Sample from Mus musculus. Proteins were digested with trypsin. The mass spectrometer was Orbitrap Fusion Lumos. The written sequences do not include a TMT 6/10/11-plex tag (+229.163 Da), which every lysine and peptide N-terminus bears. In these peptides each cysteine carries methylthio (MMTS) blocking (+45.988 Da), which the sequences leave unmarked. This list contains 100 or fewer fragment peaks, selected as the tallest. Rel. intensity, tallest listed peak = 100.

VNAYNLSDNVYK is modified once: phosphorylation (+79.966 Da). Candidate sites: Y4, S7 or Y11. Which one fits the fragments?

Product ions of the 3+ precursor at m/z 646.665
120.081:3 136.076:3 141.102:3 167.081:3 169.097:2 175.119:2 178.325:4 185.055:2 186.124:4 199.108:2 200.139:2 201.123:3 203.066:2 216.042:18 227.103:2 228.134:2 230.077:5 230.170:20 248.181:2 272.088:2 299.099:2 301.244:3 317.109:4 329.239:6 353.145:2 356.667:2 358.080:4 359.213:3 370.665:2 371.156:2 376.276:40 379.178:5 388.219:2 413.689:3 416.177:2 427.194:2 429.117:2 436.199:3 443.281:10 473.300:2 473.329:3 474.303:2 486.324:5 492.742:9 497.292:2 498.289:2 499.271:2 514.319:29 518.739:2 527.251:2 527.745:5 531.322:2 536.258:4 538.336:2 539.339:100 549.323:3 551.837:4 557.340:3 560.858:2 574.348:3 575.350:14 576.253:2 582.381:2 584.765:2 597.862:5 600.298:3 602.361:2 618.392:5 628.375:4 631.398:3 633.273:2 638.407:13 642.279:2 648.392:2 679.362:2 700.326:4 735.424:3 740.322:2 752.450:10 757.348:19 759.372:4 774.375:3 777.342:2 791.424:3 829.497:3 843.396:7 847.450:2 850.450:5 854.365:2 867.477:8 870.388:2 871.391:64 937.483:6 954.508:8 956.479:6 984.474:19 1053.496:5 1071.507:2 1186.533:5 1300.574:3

The location is Y4: VNAY(ph)NLSDNVYK. For b(4) at 757.348, b(5) at 871.391 and b(6) at 984.474, Y4 gives a match and placement on S7 gives none. Y4, not Y11, is consistent with y(2) at 539.339, b(4) at 757.348 and b(5) at 871.391.

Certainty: 99%
Assignments:
376.28  y(1)
539.34  y(2)
638.41  y(3)
752.45  y(4)
867.48  y(5)
954.51  y(6)
329.24  b(1)
443.28  b(2)
514.32  b(3)
757.35  b(4)
871.39  b(5)
984.47  b(6)
1071.51  b(7)
1186.53  b(8)
1300.57  b(9)
735.42  y(4)-NH3
850.45  y(5)-NH3
937.48  y(6)-NH3
497.29  b(3)-NH3
740.32  b(4)-NH3
854.37  b(5)-NH3
1053.50  b(7)-H2O
301.24  a(1)
486.32  a(3)
843.40  a(5)
956.48  a(6)
185.06  int. SD-H2O
200.14  int. NL-CO
201.12  int. LS
203.07  int. SD
228.13  int. NL
230.08  int. DN
299.10  int. SDN-H2O
317.11  int. SDN
358.08  int. Y(ph)N
416.18  int. SDNV
429.12  int. NAY(ph)
136.08  Y immonium
216.04  Y(ph) immonium
230.17  intact tag